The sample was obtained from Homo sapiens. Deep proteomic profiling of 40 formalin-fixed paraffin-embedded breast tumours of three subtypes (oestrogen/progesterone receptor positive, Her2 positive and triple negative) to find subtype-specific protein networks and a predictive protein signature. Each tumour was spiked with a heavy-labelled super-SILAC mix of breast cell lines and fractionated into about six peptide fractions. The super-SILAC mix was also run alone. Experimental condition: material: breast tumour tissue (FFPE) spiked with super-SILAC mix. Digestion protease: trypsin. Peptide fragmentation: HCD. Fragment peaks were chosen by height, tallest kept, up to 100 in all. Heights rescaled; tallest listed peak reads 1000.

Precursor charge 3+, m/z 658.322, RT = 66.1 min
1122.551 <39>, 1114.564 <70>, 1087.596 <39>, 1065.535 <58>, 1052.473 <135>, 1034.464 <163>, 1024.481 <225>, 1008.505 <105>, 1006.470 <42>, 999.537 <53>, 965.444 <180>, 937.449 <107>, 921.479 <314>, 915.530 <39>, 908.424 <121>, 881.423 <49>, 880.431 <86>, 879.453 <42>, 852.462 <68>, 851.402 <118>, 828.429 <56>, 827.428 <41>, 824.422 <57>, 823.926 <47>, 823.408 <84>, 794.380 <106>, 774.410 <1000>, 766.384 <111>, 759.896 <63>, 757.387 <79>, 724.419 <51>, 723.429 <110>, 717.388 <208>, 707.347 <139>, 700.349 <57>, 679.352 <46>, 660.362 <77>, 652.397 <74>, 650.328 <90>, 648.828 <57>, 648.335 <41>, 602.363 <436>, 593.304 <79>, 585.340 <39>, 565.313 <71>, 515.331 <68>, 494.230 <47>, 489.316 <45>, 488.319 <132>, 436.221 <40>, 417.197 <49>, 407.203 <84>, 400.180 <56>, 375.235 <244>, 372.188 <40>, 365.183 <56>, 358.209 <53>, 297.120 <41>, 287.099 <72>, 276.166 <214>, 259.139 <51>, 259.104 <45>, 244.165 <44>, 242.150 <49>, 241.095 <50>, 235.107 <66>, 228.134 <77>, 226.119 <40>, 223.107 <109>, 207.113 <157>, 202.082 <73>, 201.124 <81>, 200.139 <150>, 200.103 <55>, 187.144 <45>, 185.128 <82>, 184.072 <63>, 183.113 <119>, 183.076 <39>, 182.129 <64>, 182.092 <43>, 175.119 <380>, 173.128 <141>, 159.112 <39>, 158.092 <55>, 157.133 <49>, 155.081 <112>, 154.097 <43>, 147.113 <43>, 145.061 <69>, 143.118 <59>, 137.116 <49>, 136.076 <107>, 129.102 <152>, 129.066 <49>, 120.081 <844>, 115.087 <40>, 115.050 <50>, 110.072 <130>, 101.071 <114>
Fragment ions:
774.410,y7
120.081,immonium F
602.363,y5
175.119,y1
921.479,y8
375.235,y3
1024.481,a12
276.166,y2
717.388,y6
965.444,b11
1034.464,b12-H2O
207.113,int. SF-CO
200.139,int. NL-CO
173.128,int. VT-CO
707.347,b7
1052.473,b12
488.319,y4
908.424,b10
183.113,int. VT-H2O
851.402,b9
766.384,a8
223.107,a2
937.449,a11
136.076,immonium Y
794.380,b8
1008.505,y9
650.328,b6
880.431,a10
407.203,b3
823.408,a9
201.124,int. VT
593.304,b5
757.387,y7-NH3
228.134,int. NL
202.082,int. GGS
287.099,int. GDN
565.313,a5
145.061,int. GS
235.107,int. SF
184.072,int. GGS-H2O
1065.535,y10
400.180,int. GDNL
158.092,y1-NH3
358.209,y3-NH3
259.139,y2-NH3
115.050,int. GG
417.197,b9-H2O++
494.230,b4
679.352,a7
259.104,int. GGSG
585.340,y5-NH3
1122.551,y11
Putative peptide: SYRSVGGSGGGSFGDNLVTR (prob. 0.99)
Cleavages seen: 17 of 19
Organism: Homo sapiens
Neutral mass: 1971.944 Da
Order taken from the database: S1-R3